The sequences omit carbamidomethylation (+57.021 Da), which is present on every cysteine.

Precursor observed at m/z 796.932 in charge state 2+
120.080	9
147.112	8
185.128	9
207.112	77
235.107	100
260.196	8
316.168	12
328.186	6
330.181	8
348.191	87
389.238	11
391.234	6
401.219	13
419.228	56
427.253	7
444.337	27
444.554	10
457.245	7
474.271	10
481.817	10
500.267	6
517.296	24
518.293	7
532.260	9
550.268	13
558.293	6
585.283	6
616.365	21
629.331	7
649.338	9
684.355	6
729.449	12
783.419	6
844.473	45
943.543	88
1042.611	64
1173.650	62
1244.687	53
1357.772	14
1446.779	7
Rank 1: SFLAMVVDIVQELK with an M+1 precursor - 0.90
Modified residues: none | Formula: C73H122N16O21S | Backbone bonds with an ion: 12 of 13 | Protein match: Pyridoxal kinase (PDXK, O00764) | Residues: 89-102 | Taxon: Homo sapiens | Measured neutral mass: 1591.849 Da (M+1 peak) | Order not shown by the fragments: S1-F2
Explained peaks:
147.11 y1 +K
260.20 y2 +L
389.24 y3 +E
517.30 y4 +Q
616.37 y5 +V
729.45 y6 +I
844.47 y7 +D
943.54 y8 +V
1042.61 y9 +V
1173.65 y10 +M
1244.69 y11 +A
1357.77 y12 +L
235.11 b2 +SF
348.19 b3 +L
419.23 b4 +A
550.27 b5 +M
649.34 b6 +V
500.27 y4-NH3
330.18 b3-H2O
401.22 b4-H2O
532.26 b5-H2O
207.11 a2
391.23 a4
185.13 internal-LA
316.17 internal-LAM
328.19 internal-VDI
427.25 internal-VVDI
120.08 imm(F)

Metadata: organism=Homo sapiens. Proteins were digested with trypsin. For these spectra the fragmentation method was HCD.